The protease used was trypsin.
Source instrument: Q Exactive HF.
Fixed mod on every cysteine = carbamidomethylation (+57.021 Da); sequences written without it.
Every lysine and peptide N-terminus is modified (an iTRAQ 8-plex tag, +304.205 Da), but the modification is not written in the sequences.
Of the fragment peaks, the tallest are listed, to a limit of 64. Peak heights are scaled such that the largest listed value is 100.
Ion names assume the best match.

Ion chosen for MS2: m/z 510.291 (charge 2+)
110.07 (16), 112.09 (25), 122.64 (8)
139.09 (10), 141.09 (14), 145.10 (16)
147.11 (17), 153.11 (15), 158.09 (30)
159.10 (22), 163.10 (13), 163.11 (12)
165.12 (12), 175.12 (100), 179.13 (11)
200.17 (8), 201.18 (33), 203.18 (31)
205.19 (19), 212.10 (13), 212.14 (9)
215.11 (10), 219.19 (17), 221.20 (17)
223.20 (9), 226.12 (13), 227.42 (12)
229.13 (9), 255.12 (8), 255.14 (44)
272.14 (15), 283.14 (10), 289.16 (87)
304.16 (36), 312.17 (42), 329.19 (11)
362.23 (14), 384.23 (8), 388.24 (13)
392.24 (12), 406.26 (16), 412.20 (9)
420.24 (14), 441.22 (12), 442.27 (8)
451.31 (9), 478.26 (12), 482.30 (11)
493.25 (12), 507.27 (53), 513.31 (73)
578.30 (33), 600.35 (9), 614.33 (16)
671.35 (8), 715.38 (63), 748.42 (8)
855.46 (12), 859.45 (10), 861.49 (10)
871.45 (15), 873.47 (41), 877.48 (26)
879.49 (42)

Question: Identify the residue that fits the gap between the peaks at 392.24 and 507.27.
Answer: Measured gap 115.03 versus residue mass 115.03: a match to aspartate (D).

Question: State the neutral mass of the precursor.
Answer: Result 1018.567 Da; calc: (m/z − 1.00728) × 2.

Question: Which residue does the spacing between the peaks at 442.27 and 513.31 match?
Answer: The peaks are 71.04 apart, matching alanine (A) with residue mass 71.04.

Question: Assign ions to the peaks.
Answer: [(112.09, "R-17 immonium"), (158.09, "y(1)-17"), (175.12, "y(1)"), (255.14, "y(2)-17"), (312.17, "y(3)-17"), (329.19, "y(3)"), (392.24, "b(1)"), (442.27, "y(4)"), (507.27, "b(2)"), (513.31, "y(5)"), (578.30, "b(3)"), (748.42, "b(5)")]

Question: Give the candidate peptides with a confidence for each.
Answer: SDAIGPR
Probability: 98%

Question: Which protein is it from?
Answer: Protein FRG1 (A0A8C2SCJ8), residues 129 to 135 (other genes whose proteins hold it: 2).

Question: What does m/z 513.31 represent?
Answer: Identity of m/z 513.31: y(5) - the last 5 residues (AIGPR), charge 1+.

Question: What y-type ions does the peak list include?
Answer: y1, y3, y4 and y5.

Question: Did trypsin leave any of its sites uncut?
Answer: It has none.